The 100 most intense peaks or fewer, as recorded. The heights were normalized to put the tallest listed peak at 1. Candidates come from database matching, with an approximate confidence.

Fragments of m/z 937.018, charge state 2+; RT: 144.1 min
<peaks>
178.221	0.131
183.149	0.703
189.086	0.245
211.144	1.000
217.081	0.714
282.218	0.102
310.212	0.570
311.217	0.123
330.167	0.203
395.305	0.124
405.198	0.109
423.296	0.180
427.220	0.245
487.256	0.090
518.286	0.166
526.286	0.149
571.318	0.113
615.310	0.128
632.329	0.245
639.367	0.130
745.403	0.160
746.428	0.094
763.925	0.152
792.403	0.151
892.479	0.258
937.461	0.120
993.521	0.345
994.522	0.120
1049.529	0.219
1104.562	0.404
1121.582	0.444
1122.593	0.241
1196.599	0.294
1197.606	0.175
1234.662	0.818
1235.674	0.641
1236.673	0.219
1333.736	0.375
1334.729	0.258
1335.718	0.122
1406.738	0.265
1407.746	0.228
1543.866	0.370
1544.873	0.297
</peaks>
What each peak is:
| m/z | ion |
|---|---|
| 183.149 | int(LP-CO) |
| 189.086 | a2 |
| 211.144 | int(LP) |
| 217.081 | b2 |
| 310.212 | int(PLV) |
| 311.217 | int(PLV) iso1 |
| 330.167 | b3 |
| 405.198 | y3 |
| 423.296 | int(LPLV) |
| 427.220 | b4 |
| 518.286 | y4 |
| 615.310 | y5-NH3 |
| 632.329 | y5 |
| 639.367 | b6 |
| 745.403 | y6 |
| 763.925 | y13-NH3^2+ |
| 892.479 | y7 |
| 993.521 | y8 |
| 994.522 | y8 iso1 |
| 1104.562 | y9-NH3 |
| 1121.582 | y9 |
| 1122.593 | y9 iso1 |
| 1234.662 | y10 |
| 1235.674 | y10 iso1 |
| 1236.673 | y10 iso2 |
| 1333.736 | y11 |
| 1334.729 | y11 iso1 |
| 1543.866 | y13 |
| 1544.873 | y13 iso1 |
Best hit: SELPLVIQTFLNLEEK (confident, 99%)
Formula: C86H141N19O27
Bonds covered: 12 of 15
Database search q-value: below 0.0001
Taxon: Homo sapiens
Order not fixed by the main ion series: S1-E2, E14-K16

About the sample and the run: This sample is of Homo sapiens origin. Conditions of this sample: material: retinal pigment epithelium, organelle-enriched fraction; clinical group: early AMD (Minnesota Grading System stage 2). The proteins underwent trypsin digestion. Analysis was carried out on Orbitrap Fusion Lumos.